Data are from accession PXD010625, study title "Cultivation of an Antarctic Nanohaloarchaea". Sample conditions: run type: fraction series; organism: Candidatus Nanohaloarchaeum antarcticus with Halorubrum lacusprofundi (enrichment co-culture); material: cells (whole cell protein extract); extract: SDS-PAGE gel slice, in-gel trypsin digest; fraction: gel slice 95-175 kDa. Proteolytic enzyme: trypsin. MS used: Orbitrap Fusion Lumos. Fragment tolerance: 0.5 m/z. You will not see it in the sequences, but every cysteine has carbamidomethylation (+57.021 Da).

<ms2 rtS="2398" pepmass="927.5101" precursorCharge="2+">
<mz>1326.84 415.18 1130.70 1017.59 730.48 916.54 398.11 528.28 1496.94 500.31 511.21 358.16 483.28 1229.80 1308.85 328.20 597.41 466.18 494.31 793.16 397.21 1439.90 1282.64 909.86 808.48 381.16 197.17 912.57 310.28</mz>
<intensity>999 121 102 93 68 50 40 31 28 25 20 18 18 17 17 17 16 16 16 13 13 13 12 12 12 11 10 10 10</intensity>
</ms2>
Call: DNQGIPVITGEPIVVFR, very high
PTMs: none
Chemical formula: C84H136N22O25
Precursor mass error: +0.5 ppm
Cleavages seen: 7 of 16
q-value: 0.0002
Stretches of unproven order: D1-Q3, P6-V7, G10-E11, P12-R17
Peak assignments: y12 = 1326.84, b4 = 415.18, y10 = 1130.70, y9 = 1017.59, y6 = 730.48, y8 = 916.54, b4-NH3 = 398.11, b5 = 528.28, y14 = 1496.94, a5 = 500.31, b5-NH3 = 511.21, b3 = 358.16, b4-H2O = 397.21